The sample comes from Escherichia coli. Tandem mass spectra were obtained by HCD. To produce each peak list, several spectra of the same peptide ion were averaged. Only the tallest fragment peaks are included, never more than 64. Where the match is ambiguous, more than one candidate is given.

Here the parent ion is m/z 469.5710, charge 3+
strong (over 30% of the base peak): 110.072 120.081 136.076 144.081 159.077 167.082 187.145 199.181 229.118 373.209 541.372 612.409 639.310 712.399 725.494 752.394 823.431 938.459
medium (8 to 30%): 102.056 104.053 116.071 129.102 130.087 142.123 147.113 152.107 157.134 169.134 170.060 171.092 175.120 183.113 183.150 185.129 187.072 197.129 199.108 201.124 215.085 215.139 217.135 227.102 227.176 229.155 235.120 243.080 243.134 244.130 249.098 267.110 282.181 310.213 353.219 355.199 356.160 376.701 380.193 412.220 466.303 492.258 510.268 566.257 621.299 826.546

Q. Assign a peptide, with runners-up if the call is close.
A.
* E[Glu->pyro-Glu]MLLDAIEHPEK (near certain)

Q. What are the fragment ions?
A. 147.113 = y1 +K, 373.209 = y3 +PE, 510.268 = y4 +H, 639.310 = y5 +E, 752.394 = y6 +I, 376.701 = y6^2, 823.431 = y7 +A, 412.220 = y7^2, 938.459 = y8 +D, 243.080 = b2 +E[Glu->pyro-Glu]M, 356.160 = b3 +L, 129.102 = y1-18, 130.087 = y1-17, 355.199 = y3-18, 492.258 = y4-18, 621.299 = y5-18, 215.085 = a2, 380.193 = internal IEH, 102.056 = immonium E, 104.053 = immonium M, 110.072 = immonium H

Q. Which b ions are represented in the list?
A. b2 and b3.